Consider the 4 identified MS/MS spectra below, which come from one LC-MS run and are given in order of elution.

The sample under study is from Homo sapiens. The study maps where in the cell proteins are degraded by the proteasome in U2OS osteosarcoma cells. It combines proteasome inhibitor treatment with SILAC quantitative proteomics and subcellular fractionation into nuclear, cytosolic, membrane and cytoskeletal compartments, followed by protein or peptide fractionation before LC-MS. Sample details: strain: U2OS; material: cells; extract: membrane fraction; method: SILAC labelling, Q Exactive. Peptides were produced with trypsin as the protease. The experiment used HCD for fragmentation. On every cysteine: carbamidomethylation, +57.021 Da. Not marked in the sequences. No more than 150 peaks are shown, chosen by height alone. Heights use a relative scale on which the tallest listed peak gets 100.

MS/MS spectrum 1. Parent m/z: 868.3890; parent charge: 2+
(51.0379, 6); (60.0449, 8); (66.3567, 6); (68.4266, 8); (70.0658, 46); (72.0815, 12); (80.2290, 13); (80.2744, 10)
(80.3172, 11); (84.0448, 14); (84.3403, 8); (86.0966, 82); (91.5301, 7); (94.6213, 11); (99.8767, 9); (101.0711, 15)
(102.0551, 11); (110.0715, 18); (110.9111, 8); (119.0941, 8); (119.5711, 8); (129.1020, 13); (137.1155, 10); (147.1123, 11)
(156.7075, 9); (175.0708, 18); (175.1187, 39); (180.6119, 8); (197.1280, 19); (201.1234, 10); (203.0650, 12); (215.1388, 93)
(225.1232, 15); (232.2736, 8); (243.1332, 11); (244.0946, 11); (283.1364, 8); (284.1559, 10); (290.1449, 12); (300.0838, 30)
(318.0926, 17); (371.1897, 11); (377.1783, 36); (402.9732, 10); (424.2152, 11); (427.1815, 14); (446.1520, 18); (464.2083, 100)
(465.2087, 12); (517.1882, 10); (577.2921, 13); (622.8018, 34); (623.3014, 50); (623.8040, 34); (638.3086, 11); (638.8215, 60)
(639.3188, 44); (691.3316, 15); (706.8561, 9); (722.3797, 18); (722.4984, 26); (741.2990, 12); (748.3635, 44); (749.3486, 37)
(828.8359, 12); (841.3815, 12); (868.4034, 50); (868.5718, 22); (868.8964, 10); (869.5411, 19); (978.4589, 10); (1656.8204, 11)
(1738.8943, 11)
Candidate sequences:
#1 EIN(+0.98)SDQATQGNISSDR (0.90)
#2 EINSDQATQ(+0.98)GNISSDR (0.05)
The peaks do not settle the modification site.
Modifications: deamidation on N3
Error: -1.3 ppm
Explained intensity: 42%
Assigned peaks (best match): 464.2083 (y_4); 215.1388 (a_2); 86.0966 (L/I immonium); 748.3635 (y_7); 175.1187 (y_1); 377.1783 (y_3); 300.0838 (internal N(+0.98)SD-H2O); 446.1520 (internal N(+0.98)SDQ); 318.0926 (internal N(+0.98)SD); 691.3316 (y_6); 101.0711 (Q immonium); 225.1232 (b_2-H2O); 84.0448 (E-H2O immonium); 427.1815 (b_4-H2O); 577.2921 (y_5); 741.2990 (b_7-H2O); 465.2087 (y_4+i); 290.1449 (y_2); 243.1332 (b_2); 102.0551 (a_1); 60.0449 (S immonium)

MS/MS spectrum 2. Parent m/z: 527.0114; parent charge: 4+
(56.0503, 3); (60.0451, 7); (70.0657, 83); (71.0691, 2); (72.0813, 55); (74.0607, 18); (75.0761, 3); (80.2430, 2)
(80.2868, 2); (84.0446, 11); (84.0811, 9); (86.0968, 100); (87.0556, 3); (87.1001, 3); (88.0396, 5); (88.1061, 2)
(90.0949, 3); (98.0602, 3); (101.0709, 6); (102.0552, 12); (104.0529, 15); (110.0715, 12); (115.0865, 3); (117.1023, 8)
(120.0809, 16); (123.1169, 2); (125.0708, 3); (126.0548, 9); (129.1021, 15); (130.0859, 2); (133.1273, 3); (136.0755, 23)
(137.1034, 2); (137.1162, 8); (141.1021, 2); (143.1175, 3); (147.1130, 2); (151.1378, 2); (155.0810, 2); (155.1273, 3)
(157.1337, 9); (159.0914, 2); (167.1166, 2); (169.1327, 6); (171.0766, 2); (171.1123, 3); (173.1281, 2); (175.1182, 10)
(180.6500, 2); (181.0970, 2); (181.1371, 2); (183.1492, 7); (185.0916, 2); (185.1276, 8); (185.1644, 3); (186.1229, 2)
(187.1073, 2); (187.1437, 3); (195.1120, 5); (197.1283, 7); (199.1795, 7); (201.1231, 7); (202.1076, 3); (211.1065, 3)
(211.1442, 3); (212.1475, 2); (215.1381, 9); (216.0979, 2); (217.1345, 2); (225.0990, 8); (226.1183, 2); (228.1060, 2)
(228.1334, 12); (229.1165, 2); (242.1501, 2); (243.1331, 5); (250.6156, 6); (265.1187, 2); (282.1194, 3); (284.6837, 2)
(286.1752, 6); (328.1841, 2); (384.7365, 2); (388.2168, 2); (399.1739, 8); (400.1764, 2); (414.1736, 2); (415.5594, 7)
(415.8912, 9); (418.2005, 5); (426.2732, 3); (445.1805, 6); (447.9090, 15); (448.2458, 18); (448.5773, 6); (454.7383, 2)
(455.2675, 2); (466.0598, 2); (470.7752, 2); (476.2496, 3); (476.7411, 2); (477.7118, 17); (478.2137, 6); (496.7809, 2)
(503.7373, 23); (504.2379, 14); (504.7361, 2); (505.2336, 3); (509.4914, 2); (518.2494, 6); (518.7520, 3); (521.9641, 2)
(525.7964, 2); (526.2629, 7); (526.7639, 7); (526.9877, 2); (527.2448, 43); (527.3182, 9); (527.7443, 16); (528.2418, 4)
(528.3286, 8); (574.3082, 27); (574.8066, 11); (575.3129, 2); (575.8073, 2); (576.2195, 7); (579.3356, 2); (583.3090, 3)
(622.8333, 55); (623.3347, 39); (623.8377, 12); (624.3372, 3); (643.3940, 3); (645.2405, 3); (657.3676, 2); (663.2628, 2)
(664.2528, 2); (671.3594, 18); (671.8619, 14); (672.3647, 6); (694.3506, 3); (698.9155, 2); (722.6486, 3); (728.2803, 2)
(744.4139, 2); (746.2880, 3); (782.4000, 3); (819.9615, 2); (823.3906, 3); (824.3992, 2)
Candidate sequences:
#1 SHGYMSTPPPVKEYLQDR (0.90)
Modifications: none
Error: +5.6 ppm
Explained intensity: 59%
Assigned peaks: 86.0968 (L/I immonium); 70.0657 (P immonium); 72.0813 (V immonium); 622.8333 (y_10^2); 623.3347 (y_10^2+i); 574.3082 (y_9^2); 136.0755 (Y immonium); 671.3594 (y_11^2); 448.2458 (y_11^3+i); 74.0607 (T immonium); 104.0529 (M immonium); 447.9090 (y_11^3); 671.8619 (y_11^2+i); 110.0715 (H immonium); 102.0552 (E immonium); 623.8377 (y_10^2+2i); 84.0446 (E-H2O immonium); 574.8066 (y_9^2+i); 175.1182 (y_1); 415.8912 (y_10^3+i); 84.0811 (K-NH3 immonium); 225.0990 (b_2); 197.1283 (internal PV); 576.2195 (b_5); 415.5594 (y_10^3); 60.0451 (a_1); 169.1327 (internal PV-CO); 448.5773 (y_11^3+2i); 672.3647 (y_11^2+2i); 101.0709 (Q immonium); 445.1805 (b_4); 418.2005 (y_3); 195.1120 (internal PP); 88.0396 (D immonium); 87.1001 (L/I immonium+i); 645.2405 (b_6-H2O); 282.1194 (b_3); 746.2880 (b_7-H2O); 624.3372 (y_10^2+3i); 694.3506 (y_5); 476.2496 (y_7^2); 823.3906 (y_6); 242.1501 (internal LQ); 71.0691 (P immonium+i); 575.3129 (y_9^2+2i); 824.3992 (y_6+i); 167.1166 (internal PP-CO); 663.2628 (b_6)

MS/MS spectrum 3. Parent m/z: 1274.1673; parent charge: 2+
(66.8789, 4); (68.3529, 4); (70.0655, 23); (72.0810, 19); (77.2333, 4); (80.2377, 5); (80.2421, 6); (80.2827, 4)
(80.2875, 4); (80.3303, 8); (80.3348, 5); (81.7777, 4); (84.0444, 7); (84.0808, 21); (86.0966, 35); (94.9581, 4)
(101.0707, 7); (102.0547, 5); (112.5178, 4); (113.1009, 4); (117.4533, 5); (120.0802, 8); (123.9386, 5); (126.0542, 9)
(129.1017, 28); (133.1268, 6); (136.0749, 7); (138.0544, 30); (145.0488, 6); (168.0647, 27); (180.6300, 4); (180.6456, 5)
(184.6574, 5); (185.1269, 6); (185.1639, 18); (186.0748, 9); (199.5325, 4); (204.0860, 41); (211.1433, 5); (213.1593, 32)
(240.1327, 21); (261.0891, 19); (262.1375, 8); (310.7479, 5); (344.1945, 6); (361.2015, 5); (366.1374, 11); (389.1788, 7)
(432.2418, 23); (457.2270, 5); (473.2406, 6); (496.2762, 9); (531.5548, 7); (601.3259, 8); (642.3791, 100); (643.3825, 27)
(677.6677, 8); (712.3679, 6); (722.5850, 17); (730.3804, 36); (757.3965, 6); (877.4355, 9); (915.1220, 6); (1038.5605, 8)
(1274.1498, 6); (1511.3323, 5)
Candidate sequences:
#1 VLMEKEFPGFLENQKDPLAVDK (0.99)
Modifications: none
Error: +4.3 ppm
Explained intensity: 61%
Assigned peaks: 642.3791 (y_6); 730.3804 (b_6); 86.0966 (L/I immonium); 213.1593 (b_2); 129.1017 (y_1-H2O); 643.3825 (y_6+i); 70.0655 (P immonium); 432.2418 (y_4); 84.0808 (K-NH3 immonium); 72.0810 (V immonium); 261.0891 (internal ME); 185.1639 (a_2); 877.4355 (b_7); 496.2762 (internal PLAVD); 120.0802 (F immonium); 601.3259 (b_5); 262.1375 (y_2); 101.0707 (Q immonium); 84.0444 (E-H2O immonium); 389.1788 (internal MEK); 344.1945 (b_3); 712.3679 (b_6-H2O); 757.3965 (y_7); 473.2406 (b_4); 1274.1498 (p^2); 185.1269 (internal LA); 211.1433 (internal PL); 361.2015 (y_3); 102.0547 (E immonium)

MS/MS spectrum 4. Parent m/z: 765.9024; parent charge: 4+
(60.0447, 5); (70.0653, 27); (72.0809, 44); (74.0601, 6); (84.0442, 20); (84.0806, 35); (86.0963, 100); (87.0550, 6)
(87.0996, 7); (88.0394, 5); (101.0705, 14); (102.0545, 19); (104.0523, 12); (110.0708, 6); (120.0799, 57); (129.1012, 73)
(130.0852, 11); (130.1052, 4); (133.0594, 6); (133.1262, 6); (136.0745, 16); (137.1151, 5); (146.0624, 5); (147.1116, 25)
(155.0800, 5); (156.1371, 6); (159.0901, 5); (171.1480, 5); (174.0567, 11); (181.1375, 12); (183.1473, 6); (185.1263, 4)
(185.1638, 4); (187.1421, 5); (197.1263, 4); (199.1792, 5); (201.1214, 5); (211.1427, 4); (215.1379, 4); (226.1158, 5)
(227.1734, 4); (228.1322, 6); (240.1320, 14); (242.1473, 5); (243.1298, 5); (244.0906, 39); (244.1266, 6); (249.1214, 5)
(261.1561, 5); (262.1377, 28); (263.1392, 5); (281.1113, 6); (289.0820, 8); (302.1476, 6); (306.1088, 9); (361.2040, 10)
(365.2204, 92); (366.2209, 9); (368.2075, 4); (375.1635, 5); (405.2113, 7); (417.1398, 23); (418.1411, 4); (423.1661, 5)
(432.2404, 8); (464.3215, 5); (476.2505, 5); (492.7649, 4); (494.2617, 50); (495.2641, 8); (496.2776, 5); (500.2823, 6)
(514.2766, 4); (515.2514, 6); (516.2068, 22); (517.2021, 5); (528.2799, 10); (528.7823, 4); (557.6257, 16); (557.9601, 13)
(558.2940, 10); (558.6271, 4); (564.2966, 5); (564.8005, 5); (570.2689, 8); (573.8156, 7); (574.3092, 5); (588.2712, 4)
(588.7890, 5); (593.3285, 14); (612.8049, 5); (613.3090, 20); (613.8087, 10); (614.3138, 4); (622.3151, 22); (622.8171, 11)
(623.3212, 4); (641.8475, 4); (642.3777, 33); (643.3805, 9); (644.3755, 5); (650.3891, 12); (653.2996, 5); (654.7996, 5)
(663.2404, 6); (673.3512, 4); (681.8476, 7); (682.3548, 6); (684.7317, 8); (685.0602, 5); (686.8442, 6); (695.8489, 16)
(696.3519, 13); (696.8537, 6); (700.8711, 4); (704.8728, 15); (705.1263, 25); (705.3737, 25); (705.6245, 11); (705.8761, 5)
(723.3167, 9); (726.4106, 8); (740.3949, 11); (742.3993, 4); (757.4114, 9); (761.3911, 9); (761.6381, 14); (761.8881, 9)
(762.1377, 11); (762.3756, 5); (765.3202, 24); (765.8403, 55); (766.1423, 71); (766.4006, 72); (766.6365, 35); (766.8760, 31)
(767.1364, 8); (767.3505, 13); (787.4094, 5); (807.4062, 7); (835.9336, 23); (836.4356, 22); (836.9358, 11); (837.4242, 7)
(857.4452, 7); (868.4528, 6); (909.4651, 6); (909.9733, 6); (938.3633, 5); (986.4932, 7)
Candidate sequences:
#1 EDLRVLMEKEFPGFLENQKDPLAVDK (0.90)
Modifications: none
Error: +5.5 ppm
Explained intensity: 53%
Assigned peaks: 86.0963 (L/I immonium); 129.1012 (y_1-H2O); 120.0799 (F immonium); 72.0809 (V immonium); 244.0906 (internal EN); 84.0806 (K-NH3 immonium); 642.3777 (y_6); 262.1377 (y_2); 70.0653 (P immonium); 705.3737 (y_24^4+2i); 705.1263 (y_24^4+i); 147.1116 (y_1); 835.9336 (y_15^2); 836.4356 (y_15^2+i); 622.3151 (b_10^2); 613.3090 (b_10-H2O^2); 84.0442 (E-H2O immonium); 102.0545 (a_1); 557.6257 (y_15^3); 695.8489 (b_11^2); 704.8728 (y_24^4); 761.6381 (p-NH3^4); 101.0705 (Q immonium); 557.9601 (y_15^3+i); 696.3519 (b_11^2+i); 104.0523 (M immonium); 762.1377 (p-NH3^4+2i); 705.6245 (y_24^4+3i); 836.9358 (y_15^2+2i); 130.0852 (y_1-NH3); 622.8171 (b_10^2+i); 558.2940 (y_15^3+2i); 613.8087 (b_10-H2O^2+i); 361.2040 (y_3); 761.8881 (p-NH3^4+i); 757.4114 (y_7); 643.3805 (y_6+i); 761.3911 (p-H2O^4); 726.4106 (b_6); 432.2404 (y_4); 837.4242 (b_14-H2O^2); 87.0996 (L/I immonium+i); 986.4932 (b_8); 857.4452 (b_7); 405.2113 (internal KEF); 696.8537 (b_11^2+2i); 74.0601 (y_1^2); 302.1476 (internal FPG); 909.4651 (y_16^2); 244.1266 (y_2-H2O); 686.8442 (b_11-H2O^2); 183.1473 (internal PL-CO); 87.0550 (N immonium); 909.9733 (y_16^2+i); 564.8005 (y_10^2+i); 249.1214 (b_4-NH3^2); 261.1561 (internal FL); 243.1298 (internal LE); 263.1392 (y_2+i); 564.2966 (y_10^2); 787.4094 (y_14^2); 88.0394 (D immonium); 155.0800 (internal PG); 614.3138 (b_10-H2O^2+2i); 130.1052 (y_1-H2O+i); 211.1427 (internal PL); 623.3212 (b_10^2+2i); 558.6271 (y_15^3+3i); 215.1379 (internal LE-CO); 185.1263 (internal LA)